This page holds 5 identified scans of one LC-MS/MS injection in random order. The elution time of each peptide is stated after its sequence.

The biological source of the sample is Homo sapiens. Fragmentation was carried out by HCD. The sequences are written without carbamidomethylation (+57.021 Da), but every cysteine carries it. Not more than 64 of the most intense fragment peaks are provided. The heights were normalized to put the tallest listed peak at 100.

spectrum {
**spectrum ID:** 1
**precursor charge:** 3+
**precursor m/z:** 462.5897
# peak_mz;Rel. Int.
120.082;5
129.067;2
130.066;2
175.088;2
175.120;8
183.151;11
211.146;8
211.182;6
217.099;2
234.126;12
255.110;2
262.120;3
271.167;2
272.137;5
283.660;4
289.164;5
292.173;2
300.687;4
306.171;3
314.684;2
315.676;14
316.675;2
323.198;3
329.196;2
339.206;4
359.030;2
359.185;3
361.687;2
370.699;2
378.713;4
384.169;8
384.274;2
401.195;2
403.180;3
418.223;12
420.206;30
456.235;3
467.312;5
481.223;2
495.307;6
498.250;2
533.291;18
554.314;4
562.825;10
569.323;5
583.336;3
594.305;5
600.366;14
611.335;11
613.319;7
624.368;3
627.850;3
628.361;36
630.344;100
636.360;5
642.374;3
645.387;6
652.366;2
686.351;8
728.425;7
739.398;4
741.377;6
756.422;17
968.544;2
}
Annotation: y1 175.120; y2 289.164; y3 420.206; y4 533.291; y5 630.344; y5^2 315.676; y8 968.544; y9^2 562.825; y10^2 636.360; b2 262.120; b3 418.223; b5 628.361; b5^2 314.684; b6 756.422; b6^2 378.713; y2-17 272.137; y3-17 403.180; y5-17 613.319; y6-17 741.377; y9-17^2 554.314; y10-17^2 627.850; b3-17 401.195; b4-17 498.250; b5-17 611.335; b5-17^2 306.171; b6-17 739.398; a2 234.126; a5 600.366; a6 728.425; PL-28 internal 183.151; PL internal 211.146; PLQ internal 339.206; RPLQ internal 495.307; immonium F 120.082
Top candidate: NFRPLQPLMNR (prob. 0.99)
RT (min): 45.1

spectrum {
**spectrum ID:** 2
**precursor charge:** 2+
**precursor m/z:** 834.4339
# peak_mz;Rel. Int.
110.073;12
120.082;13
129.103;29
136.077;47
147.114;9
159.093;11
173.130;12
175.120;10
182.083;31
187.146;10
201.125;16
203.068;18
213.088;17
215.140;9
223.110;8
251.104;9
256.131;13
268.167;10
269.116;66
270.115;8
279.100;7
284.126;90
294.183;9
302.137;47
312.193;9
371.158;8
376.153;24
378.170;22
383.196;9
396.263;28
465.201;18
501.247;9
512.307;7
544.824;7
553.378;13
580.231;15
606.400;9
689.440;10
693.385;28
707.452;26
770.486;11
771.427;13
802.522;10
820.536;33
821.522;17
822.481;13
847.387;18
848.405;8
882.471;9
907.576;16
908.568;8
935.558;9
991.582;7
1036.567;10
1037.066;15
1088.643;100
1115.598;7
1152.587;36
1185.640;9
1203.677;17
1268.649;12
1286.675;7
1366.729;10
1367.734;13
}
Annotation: y1 182.083; y2 269.116; y6 693.385; y9 991.582; y10 1088.643; y10^2 544.824; y11 1203.677; y12 1366.729; b2 203.068; b3 302.137; b4 465.201; b5 580.231; b8 847.387; b12 1286.675; y2-18 251.104; b3-18 284.126; b12-18 1268.649; IS-28 internal 173.130; LT-28 internal 187.146; IS internal 201.125; DP internal 213.088; LT internal 215.140; PGL internal 268.167; YD internal 279.100; PLT-18 internal 294.183; PLT internal 312.193; YDP internal 376.153; VYD internal 378.170; DPGL internal 383.196; PGLK internal 396.263; PGLKPL internal 606.400; immonium Y 136.077; y12+i 1367.734
Top candidate: DSVYDPGLKPLTISY (prob. 0.99)
RT (min): 53.3

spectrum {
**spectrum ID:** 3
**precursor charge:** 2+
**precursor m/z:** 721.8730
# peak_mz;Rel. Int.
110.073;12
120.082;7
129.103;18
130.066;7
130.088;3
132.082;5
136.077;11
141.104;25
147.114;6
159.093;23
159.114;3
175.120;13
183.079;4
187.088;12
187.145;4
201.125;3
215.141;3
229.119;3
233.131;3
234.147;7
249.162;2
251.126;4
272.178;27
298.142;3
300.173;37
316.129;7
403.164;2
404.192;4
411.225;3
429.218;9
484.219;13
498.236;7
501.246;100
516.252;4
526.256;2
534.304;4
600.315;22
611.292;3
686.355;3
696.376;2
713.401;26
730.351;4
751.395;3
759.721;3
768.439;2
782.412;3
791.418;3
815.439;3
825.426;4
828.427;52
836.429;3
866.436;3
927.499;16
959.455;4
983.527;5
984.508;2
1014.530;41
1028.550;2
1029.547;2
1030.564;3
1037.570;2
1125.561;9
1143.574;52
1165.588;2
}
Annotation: y1 175.120; y4 404.192; y5 501.246; y6 600.315; y7 713.401; y8 828.427; y9 927.499; y10 1014.530; y11 1143.574; b2 300.173; b3 429.218; b4 516.252; b6 730.351; y5-17 484.219; y7-17 696.376; y11-18 1125.561; b4-18 498.236; b7-18 825.426; a2 272.178; DL-28 internal 201.125; DL internal 229.119; WES internal 403.164; immonium W 159.093
Top candidate: LWESVDLVPGGDR (prob. 0.99)
RT (min): 51.3

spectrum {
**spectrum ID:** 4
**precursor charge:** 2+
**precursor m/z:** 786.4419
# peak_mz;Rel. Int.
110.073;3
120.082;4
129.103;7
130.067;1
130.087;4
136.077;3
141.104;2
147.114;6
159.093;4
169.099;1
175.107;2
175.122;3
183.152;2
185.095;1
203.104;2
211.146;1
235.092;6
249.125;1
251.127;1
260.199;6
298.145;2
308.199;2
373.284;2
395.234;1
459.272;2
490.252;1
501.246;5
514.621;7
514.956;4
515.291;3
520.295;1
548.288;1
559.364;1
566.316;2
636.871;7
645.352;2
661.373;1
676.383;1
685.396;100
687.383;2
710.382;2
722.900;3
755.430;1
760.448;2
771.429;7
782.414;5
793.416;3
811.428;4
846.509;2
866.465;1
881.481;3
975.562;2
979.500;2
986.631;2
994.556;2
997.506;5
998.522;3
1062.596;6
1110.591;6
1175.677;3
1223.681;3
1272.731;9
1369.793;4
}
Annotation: y1 147.114; y2 260.199; y3 373.284; y4 559.364; y7 846.509; y8 975.562; y9 1062.596; y10 1175.677; y11 1272.731; y11^2 636.871; y12 1369.793; y12^2 685.396; b2 203.104; y1-18 129.103; y1-17 130.087; b2-18 185.095; a2 175.107; PL-28 internal 183.152; PL internal 211.146; PPL internal 308.199; PPLS internal 395.234; immonium W 159.093
Top candidate: TTPPLSESVTWIIK (prob. 0.99)
RT (min): 57.4

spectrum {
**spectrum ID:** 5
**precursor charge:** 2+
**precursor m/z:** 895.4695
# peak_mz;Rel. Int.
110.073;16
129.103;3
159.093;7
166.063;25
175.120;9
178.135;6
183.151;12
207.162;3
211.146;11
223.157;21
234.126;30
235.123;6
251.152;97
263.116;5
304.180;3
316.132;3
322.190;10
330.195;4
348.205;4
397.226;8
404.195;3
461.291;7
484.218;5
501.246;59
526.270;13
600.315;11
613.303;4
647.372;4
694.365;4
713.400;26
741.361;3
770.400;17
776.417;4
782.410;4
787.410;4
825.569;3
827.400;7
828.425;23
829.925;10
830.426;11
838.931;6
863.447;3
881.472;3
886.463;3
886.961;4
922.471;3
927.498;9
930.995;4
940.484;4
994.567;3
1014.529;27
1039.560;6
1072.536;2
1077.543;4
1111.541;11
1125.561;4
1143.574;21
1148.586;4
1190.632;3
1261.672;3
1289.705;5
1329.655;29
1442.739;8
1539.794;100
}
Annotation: y1 175.120; y4 404.195; y5 501.246; y6 600.315; y7 713.400; y8 828.425; y9 927.498; y10 1014.529; y11 1143.574; y12 1329.655; y13 1442.739; y14 1539.794; y14^2 770.400; y15^2 838.931; b2 251.152; b3 348.205; b4 461.291; b5 647.372; b6 776.417; b7 863.447; b9 1077.543; b10 1190.632; b11 1289.705; y5-17 484.218; y11-18 1125.561; y15-18^2 829.925; b3-18 330.195; a2 223.157; precursor-18^2 886.463; precursor-17^2 886.961; PL-28 internal 183.151; PL internal 211.146; HP internal 235.123; WE internal 316.132; PLW internal 397.226; PLWE internal 526.270; PLWES internal 613.303; immonium H 110.073; immonium W 159.093; y15-18^2+i 830.426
Top candidate: LHPLWESVDLVPGGDR (prob. 0.99)
RT (min): 54.1